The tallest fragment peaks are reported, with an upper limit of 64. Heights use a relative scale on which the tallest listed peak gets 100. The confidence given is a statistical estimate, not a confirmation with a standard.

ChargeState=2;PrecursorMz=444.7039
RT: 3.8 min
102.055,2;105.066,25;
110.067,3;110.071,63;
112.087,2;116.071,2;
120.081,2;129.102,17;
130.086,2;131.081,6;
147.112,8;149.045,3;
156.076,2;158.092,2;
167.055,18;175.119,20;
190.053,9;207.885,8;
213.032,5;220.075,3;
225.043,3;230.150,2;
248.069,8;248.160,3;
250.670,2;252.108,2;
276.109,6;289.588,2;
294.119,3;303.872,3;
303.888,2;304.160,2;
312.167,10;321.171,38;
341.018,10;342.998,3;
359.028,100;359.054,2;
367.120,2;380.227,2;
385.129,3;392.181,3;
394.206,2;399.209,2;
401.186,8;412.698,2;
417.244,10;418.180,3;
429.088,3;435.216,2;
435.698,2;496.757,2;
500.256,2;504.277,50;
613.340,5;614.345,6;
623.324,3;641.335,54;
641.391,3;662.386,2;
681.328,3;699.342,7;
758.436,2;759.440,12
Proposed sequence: SC(+57.02)HSLER
Confidence: 99%
Mods: carbamidomethylation on C2
Protein match: F-box/LRR-repeat protein 20 (FBXL20, Q96IG2)
Organism: Homo sapiens
Observed mass: 887.393 Da
Stretches of unproven order: none
Fragment annotation: immonium H (110.071), y5 (641.335), y4 (504.277), y5²⁺ (321.171), y1 (175.119), y5-H2O²⁺ (312.167), y3 (417.244), y6²⁺ (401.186), b2 (248.069), y5-H2O (623.324), a2 (220.075), y6-H2O²⁺ (392.181), b3 (385.129), y2 (304.160), y1-NH3 (158.092), immonium R-NH3 (112.087), b3-H2O (367.120), p-H2O²⁺ (435.698), immonium E (102.055)

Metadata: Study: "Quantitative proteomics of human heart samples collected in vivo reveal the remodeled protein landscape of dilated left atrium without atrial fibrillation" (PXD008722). Species of origin: Homo sapiens. Recorded for this sample: material: right atrium biopsy; clinical group: mitral valve regurgitation; fraction: 7. Peptides were generated by digestion with trypsin. Precursors were fragmented using HCD; instrument: Q Exactive.